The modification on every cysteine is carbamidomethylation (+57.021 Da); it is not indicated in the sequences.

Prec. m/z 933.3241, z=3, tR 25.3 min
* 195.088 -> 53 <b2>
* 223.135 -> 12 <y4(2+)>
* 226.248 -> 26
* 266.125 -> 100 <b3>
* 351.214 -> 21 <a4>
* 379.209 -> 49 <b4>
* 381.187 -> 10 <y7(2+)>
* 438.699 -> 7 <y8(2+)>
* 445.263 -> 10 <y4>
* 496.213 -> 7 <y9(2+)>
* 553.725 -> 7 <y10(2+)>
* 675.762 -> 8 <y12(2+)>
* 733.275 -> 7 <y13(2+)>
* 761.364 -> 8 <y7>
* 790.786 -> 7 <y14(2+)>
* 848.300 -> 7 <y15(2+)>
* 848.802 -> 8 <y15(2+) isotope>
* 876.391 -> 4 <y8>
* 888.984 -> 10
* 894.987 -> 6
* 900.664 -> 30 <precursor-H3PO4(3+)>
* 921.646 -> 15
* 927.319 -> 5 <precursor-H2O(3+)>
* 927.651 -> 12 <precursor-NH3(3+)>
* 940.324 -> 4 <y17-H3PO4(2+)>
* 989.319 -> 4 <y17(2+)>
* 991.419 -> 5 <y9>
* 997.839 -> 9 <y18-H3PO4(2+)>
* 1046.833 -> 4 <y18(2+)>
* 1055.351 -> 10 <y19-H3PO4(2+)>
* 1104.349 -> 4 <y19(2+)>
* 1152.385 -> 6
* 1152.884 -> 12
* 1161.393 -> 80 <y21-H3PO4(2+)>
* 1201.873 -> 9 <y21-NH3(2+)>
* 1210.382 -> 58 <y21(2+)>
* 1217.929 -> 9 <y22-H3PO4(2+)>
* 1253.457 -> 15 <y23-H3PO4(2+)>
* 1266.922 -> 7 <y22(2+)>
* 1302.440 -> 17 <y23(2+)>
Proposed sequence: GHAIPDDDS[Phospho]DDDDEDDDDSNDGGRR
Chance of being right: 0.99
Molecular formula: C101H149N34O58P
Mass error: +0.4 ppm
Intensity explained: 89%
Cleavages seen: 15 of 24
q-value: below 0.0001
Residues the ladder does not order: G1-H2, P5-D6, S9-D10, E14-D15, S19-D21, G22-R25

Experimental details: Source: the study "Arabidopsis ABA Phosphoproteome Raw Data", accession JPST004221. The material is from Arabidopsis thaliana. Sample conditions: strain: Col-0; genotype: wild type; material: root; treatment: abscisic acid (ABA); dose: 50 µM; time: 0 min; extract: phosphopeptide enrichment (HAMMOC). Proteins were proteolysed with trypsin. The spectra come from Q Exactive, and fragmentation was by HCD.